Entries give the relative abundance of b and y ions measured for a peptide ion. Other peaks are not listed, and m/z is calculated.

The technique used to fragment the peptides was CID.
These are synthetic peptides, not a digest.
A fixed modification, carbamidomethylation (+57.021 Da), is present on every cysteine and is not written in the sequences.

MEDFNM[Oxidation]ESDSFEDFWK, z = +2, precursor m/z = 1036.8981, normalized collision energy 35
333.192 13 y2
376.117 12 b3
480.261 23 y3
523.186 5 b4
537.232 1 y8++
595.287 34 y4
637.229 8 b5
645.270 1 y10++
718.787 4 y11++
724.330 40 y5
775.809 13 y12++
784.264 14 b6
849.343 14 y13++
871.398 31 y6
906.857 39 y14++
913.307 23 b7
958.430 56 y7
1000.339 11 b8
1073.457 46 y8
1115.366 24 b9
1160.490 100 y9
1202.398 8 b10
1289.532 71 y10
1349.466 11 b11
1436.568 37 y11
1478.509 18 b12
1550.610 45 y12
1593.536 20 b13
1697.679 10 y13
1740.604 14 b14
1812.706 9 y14
1926.683 15 b15
1941.748 1 y15

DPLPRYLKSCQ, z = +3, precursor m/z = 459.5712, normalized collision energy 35
147.076 3 y1
213.087 5 b2
290.166 1 b5++
307.107 1 y2
318.163 1 y5++
326.171 15 b3
371.698 1 b6++
394.139 2 y3
423.224 3 b4
428.240 3 b7++
477.745 1 y7++
522.234 4 y4
526.271 100 y8++
535.803 1 b9++
579.325 2 b5
582.813 39 y9++
615.819 10 b10++
631.340 7 y10++
635.318 1 y5
742.388 1 b6
798.381 1 y6
855.472 1 b7
954.483 1 y7
983.567 1 b8
1051.535 1 y8
1070.599 1 b9

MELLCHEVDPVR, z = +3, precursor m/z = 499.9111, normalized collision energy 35
175.119 2 y1
186.124 1 y3++
261.090 18 b2
274.187 1 y2
357.693 1 y6++
371.240 17 y3
374.174 6 b3
392.678 2 b6++
426.222 3 y7++
457.199 4 b7++
486.267 7 y4
487.258 3 b4
506.237 3 y8++
506.733 3 b8++
562.779 21 y9++
564.247 10 b9++
585.336 3 y5
612.773 1 b10++
619.322 100 y10++
647.289 1 b5
662.307 1 b11++
683.843 40 y11++
714.378 3 y6
784.348 1 b6
851.437 1 y7
913.391 2 b7
1011.468 1 y8
1012.459 1 b8
1124.552 1 y9
1127.486 1 b9

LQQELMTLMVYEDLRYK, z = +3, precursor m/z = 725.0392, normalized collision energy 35
242.150 5 b2
290.184 1 y4++
310.176 1 y2
347.698 1 y5++
370.208 1 b3
412.219 1 y6++
466.277 1 y3
493.751 1 y7++
499.251 1 b4
543.285 1 y8++
579.361 1 y4
608.805 1 y9++
612.335 1 b5
665.347 1 y10++
694.388 1 y5
715.871 5 y11++
743.376 1 b6
781.391 7 y12++
823.431 1 y6
837.933 8 y13++
844.423 1 b7
902.455 17 y14++
932.471 1 b15++
966.484 100 y15++
986.494 1 y7
1014.002 1 b16++
1030.513 1 y16++
1085.563 1 y8
1088.548 1 b9
1187.616 1 b10
1216.603 1 y9
1430.735 1 y11
1594.749 1 b13

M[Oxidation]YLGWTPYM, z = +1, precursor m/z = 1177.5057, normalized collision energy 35
410.174 15 y3
424.190 6 b3
481.212 3 b4
511.222 26 y4
667.291 19 b5
697.301 4 y5
754.323 4 y6
768.339 100 b6
865.391 3 b7
867.407 17 y7
1028.455 15 b8
1030.470 5 y8

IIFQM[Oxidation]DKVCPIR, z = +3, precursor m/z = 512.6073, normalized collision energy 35
175.119 1 y1
193.132 1 y3++
227.175 8 b2
273.147 1 y4++
288.203 1 y2
322.681 1 y5++
374.244 1 b3
385.256 3 y3
386.729 1 y6++
444.242 1 y7++
446.733 1 b7++
496.268 2 b8++
502.302 1 b4
517.760 1 y8++
545.286 3 y4
576.283 2 b9++
581.789 4 y9++
624.809 1 b10++
644.355 1 y5
649.338 1 b5
655.323 100 y10++
681.351 1 b11++
711.865 8 y11++
764.365 1 b6
772.450 1 y6
887.477 1 y7
892.460 1 b7
991.528 1 b8
1034.512 1 y8

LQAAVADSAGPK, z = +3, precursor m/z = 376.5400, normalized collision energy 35
147.113 1 y1
151.097 1 y3++
230.132 2 y5++
242.150 39 b2
244.166 5 y2
287.645 6 y6++
301.187 7 y3
313.187 11 b3
323.164 22 y7++
372.224 1 y4
384.224 60 b4
408.217 1 y9++
443.735 6 y10++
459.256 5 y5
483.293 100 b5
554.330 7 b6
574.283 20 y6
645.320 8 y7
669.357 1 b7
744.389 1 y8
756.389 1 b8

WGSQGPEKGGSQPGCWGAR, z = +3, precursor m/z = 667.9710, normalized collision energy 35
244.108 2 b2
245.132 1 y4++
246.156 1 y2
303.178 4 y3
325.147 1 y5++
331.140 4 b3
353.658 1 y6++
402.185 51 y7++
435.709 1 b8++
459.199 7 b4
464.220 1 b9++
466.214 2 y8++
489.257 9 y4
509.730 2 y9++
516.220 5 b5
536.246 2 b11++
538.241 1 y10++
566.751 1 y11++
600.276 31 b12++
613.273 2 b6
630.799 8 y12++
649.287 10 y5
695.320 1 y13++
706.309 12 y6
742.315 5 b7
743.846 25 y14++
757.328 2 b15++
772.357 45 y15++
803.362 100 y7
836.386 12 y16++
870.410 6 b8
879.902 20 y17++
908.413 21 y18++
914.397 3 b18++
927.432 2 b9
931.420 2 y8
984.453 3 b10
1018.452 1 y9
1071.485 4 b11
1075.474 1 y10
1132.495 2 y11
1199.544 13 b12
1260.590 1 y12
1353.618 1 b14

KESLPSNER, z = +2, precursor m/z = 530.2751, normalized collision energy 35
175.119 17 y1
229.634 2 b4++
253.122 2 y4++
258.145 15 b2
301.648 3 y5++
304.162 10 y2
321.676 1 b6++
345.177 2 b3
358.190 6 y6++
378.698 3 b7++
418.204 7 y3
443.219 6 b8++
458.261 27 b4
466.228 5 y8++
555.314 3 b5
602.289 100 y5
642.346 2 b6
715.373 14 y6
756.389 3 b7
802.405 55 y7
885.431 19 b8
931.448 55 y8

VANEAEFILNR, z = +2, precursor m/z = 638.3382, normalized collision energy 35
285.156 8 b3
289.162 50 y2
331.703 1 y5++
396.224 3 y6++
402.246 100 y3
414.198 24 b4
431.743 1 y7++
485.235 27 b5
496.264 1 y8++
515.330 60 y4
588.804 9 y10++
614.278 25 b6
662.398 95 y5
761.346 20 b7
791.441 100 y6
862.478 88 y7
874.430 39 b8
987.515 40 b9
991.521 20 y8
1101.557 9 b10
1105.564 24 y9
1176.601 3 y10

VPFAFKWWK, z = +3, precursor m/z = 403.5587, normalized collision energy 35
147.113 1 y1
197.128 14 b2
260.139 4 y3++
324.187 1 y4++
333.192 2 y2
344.197 1 b3
345.702 2 b6++
397.721 1 y5++
415.234 1 b4
433.240 6 y6++
438.742 1 b7++
506.774 100 y7++
519.271 11 y3
531.782 3 b8++
562.302 2 b5
647.366 2 y4
690.397 2 b6
794.435 3 y5
865.472 7 y6
876.477 1 b7
1012.540 1 y7